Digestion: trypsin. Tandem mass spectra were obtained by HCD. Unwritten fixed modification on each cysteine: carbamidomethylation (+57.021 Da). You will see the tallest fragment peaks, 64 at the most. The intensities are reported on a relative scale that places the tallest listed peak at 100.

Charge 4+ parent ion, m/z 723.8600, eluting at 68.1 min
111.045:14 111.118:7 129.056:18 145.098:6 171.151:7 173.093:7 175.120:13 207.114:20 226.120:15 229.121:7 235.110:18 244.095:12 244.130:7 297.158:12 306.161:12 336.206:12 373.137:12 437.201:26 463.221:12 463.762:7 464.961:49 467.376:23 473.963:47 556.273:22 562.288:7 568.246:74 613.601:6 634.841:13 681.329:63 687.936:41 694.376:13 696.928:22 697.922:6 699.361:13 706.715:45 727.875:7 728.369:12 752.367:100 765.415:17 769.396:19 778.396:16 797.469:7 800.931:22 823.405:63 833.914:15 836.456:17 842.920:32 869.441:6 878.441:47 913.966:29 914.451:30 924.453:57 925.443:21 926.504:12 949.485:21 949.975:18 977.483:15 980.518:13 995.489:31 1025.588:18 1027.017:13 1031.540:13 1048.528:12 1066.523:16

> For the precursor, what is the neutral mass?
2891.411 Da; that is (m/z − 1.00728) times 4.

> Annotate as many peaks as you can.
175.12 is y(1); 306.16 is y(2); 437.20 is y(3); 568.25 is y(4); 681.33 is y(5); 752.37 is y(6); 823.41 is y(7); 924.45 is y(8); 995.49 is y(9); 1066.52 is y(10); 336.21 is b(3); 797.47 is b(7); 926.50 is b(8); 463.76 is b(8)^2+; 1025.59 is b(9); 634.84 is b(11)^2+; 699.36 is b(12)^2+; 727.88 is b(13)^2+; 778.40 is b(14)^2+; 842.92 is b(15)^2+; 562.29 is b(15)^3+; 878.44 is b(16)^2+; 913.97 is b(17)^2+; 949.49 is b(18)^2+; 977.48 is y(9)-H2O; 1048.53 is y(10)-H2O; 769.40 is b(14)-H2O^2+; 833.91 is b(15)-H2O^2+; 869.44 is b(16)-H2O^2+; 1027.02 is b(20)-NH3^2+; 171.15 is a(2); 145.10 is internal AT-CO; 173.09 is internal AT; 207.11 is internal SF-CO; 226.12 is internal AAT-H2O; 229.12 is internal VE; 235.11 is internal SF; 244.10 is internal NE; 244.13 is internal AAT; 373.14 is internal NEE; 463.22 is internal SFVE

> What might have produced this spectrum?
VVHKSFVEVNEEGTEAAAATAAIMMMR, probability 99%